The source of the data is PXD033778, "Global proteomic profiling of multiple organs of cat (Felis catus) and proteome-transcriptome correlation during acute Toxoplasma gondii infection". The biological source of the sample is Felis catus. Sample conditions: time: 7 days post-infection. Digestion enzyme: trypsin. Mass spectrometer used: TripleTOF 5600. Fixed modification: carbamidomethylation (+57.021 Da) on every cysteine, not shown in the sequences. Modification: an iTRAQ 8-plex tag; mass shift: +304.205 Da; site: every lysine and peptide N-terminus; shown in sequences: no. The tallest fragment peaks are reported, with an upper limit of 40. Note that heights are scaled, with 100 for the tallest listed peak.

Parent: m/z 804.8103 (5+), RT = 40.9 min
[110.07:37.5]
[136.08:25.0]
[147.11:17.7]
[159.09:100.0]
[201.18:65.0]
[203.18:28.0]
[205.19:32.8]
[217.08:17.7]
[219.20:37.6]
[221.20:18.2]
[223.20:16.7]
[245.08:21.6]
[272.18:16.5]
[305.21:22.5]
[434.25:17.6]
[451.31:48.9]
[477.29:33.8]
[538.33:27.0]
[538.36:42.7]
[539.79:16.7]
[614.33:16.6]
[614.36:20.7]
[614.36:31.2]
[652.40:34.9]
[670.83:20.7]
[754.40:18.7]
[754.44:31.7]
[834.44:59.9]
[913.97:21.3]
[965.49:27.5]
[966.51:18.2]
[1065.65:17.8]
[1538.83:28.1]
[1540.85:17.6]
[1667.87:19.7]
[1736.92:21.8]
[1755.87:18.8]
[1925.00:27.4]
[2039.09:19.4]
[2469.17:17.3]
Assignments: 451.31 is y1 +K | 538.36 is y2 +S | 754.44 is y4 +SE | 477.29 is b2 +TA | 614.36 is b3 +H | 834.44 is b5 +YG | 965.49 is b6 +M | 539.79 is b7 2+ +L | 670.83 is b9 2+ +FD | 110.07 is immonium H | 136.08 is immonium Y
Ranked matches:
1) TAHYGMLFDEYQGLSHLEALEILSNESESK (probable, 90%)
PTMs: only the fixed ones
Molecular formula: C164[13C]14H275N43[15N]2O58S
Precursor mass error: +1.7 ppm
Intensity explained: 32%
Backbone bonds with an ion: 9 of 29
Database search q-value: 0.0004
Protein: Family with sequence similarity 114 member A1 (FAM114A1, A0ABI7ZDH7)
Measured neutral mass: 4019.015 Da
Order not fixed by the main ion series: T1-A2, Y4-G5, F8-D9, E10-E26, S27-E28